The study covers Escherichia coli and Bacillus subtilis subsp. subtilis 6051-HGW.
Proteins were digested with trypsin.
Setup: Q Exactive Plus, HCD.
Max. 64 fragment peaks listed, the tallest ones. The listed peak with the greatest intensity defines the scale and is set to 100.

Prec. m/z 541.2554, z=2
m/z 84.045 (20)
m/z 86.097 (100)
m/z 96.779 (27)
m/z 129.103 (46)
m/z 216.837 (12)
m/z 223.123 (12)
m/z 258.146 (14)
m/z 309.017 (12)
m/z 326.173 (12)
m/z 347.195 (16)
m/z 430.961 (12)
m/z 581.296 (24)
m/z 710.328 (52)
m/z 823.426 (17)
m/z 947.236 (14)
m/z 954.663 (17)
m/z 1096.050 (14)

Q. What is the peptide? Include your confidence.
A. EEIEAYAEK
Confidence in the match: 0.99

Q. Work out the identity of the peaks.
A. imm. L/I 86.097, y(6) 710.328, y(1)-H2O 129.103, y(5) 581.296, imm. E-H2O 84.045, y(7) 823.426, y(3) 347.195, y(2)-H2O 258.146

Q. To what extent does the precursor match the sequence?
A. The expected m/z is 541.2560, making the error -1.2 ppm.

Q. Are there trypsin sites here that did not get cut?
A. The peptide contains none.

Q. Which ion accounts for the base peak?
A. Ion: imm. L/I. m/z: 86.097. Corresponds to the immonium ion of leucine or isoleucine.

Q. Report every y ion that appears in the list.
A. y3, y5, y6 and y7.